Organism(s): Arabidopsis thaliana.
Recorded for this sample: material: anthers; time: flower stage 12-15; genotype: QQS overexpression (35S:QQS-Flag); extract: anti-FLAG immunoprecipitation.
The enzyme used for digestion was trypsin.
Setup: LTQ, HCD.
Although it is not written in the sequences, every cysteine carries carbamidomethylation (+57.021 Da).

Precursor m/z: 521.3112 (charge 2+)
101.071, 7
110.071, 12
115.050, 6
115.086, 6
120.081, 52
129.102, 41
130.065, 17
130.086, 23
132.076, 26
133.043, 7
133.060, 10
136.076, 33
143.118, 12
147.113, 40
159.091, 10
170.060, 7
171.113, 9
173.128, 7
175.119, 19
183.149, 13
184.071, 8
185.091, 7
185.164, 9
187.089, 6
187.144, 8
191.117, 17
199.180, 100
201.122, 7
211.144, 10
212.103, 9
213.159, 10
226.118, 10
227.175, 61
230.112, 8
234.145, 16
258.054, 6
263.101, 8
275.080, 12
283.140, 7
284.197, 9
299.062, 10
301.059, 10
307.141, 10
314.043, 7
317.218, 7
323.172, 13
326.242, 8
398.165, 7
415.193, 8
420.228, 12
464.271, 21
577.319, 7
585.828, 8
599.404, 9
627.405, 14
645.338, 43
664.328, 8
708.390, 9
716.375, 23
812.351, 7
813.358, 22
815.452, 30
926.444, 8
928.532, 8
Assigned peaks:
| m/z | ion |
|---|---|
| 199.18 | a2 |
| 227.18 | b2 |
| 645.34 | y5 |
| 129.10 | y1-H2O |
| 147.11 | y1 |
| 815.45 | y7 |
| 716.38 | y6 |
| 130.09 | y1-NH3 |
| 323.17 | y5++ |
| 420.23 | y3 |
| 307.14 | y2 |
| 284.20 | LVA internal |
| 326.24 | b3 |
| 928.53 | y8 |
| 101.07 | Q immonium |
| 133.04 | C(cam) immonium |
Top candidate: ILVAPQLCK - confident
Chemical formula: C47H84N12O12S
Calculated mass: 1040.6052 Da
Precursor mass error: +2.5 ppm
Explained intensity: 44%
Cleavages seen: 7 of 8
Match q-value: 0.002
Cleavage: one end was not made by the enzyme
Order not fixed by the main ion series: P5-Q6